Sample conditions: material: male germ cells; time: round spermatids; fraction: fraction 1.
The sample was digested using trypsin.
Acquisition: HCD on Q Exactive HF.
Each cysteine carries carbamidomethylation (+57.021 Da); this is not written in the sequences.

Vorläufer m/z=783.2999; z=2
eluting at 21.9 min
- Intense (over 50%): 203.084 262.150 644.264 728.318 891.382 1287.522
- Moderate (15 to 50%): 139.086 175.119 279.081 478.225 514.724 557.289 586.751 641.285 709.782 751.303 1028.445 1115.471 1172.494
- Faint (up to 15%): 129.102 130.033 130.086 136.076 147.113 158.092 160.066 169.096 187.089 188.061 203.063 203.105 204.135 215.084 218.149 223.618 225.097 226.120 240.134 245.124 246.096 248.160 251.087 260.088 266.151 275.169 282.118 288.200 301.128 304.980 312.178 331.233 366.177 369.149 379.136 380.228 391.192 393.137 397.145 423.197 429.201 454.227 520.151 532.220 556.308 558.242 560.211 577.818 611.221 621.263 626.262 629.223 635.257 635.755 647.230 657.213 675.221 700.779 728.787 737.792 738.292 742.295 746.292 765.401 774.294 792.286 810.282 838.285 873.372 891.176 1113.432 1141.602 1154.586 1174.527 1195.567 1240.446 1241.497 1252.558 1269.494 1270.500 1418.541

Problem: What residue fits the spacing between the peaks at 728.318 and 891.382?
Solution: Difference 163.064, in line with tyrosine (Y) (residue mass 163.063).

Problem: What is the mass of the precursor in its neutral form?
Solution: 1564.585 Da, obtained as 2 × (m/z − 1.00728).

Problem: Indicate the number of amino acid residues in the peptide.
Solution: The peptide is 13 residues long.

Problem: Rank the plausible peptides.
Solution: M[Oxidation]MN[Deamidated]GSHYSYSESR [fairly confident] / MM[Oxidation]N[Deamidated]GSHYSYSESR [doubtful]

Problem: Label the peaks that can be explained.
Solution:
  136.076 Imm-Y
  158.092 y1-NH3+
  175.119 y1+
  215.084 b2-CH4SO+
  225.097 SH internal
  245.124 y2-NH3+
  251.087 a2+
  260.088 N[Deamidated]GS internal
  262.150 y2+
  279.081 b2+
  282.118 GSH internal
  301.128 HY internal
  391.192 y3+
  397.145 N[Deamidated]GSH internal
  478.225 y4+
  514.724 y8++
  520.151 b5-H2O+
  558.242 y9++
  586.751 y10++
  611.221 b6-CH4SO+
  635.257 y11-H2O++
  635.755 y11-NH3++
  641.285 y5+
  644.264 y11++
  647.230 a6+
  657.213 b6-H2O+
  675.221 b6+
  700.779 y12-H2O++
  709.782 y12++
  728.318 y6+
  751.303 prec-CH4SO++
  774.294 prec-H2O++
  838.285 b7+
  873.372 y7-H2O+
  891.382 y7+
  1028.445 y8+
  1115.471 y9+
  1172.494 y10+
  1270.500 y11-NH3+
  1287.522 y11+

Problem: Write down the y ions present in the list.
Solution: y1, y2, y3, y4, y5, y6, y7, y8, y9, y10, y11 and y12.

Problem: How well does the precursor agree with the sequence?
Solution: That is an error of -4.5 ppm, since the calculated m/z is 783.3034.

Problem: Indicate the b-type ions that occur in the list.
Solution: b2, b6 and b7.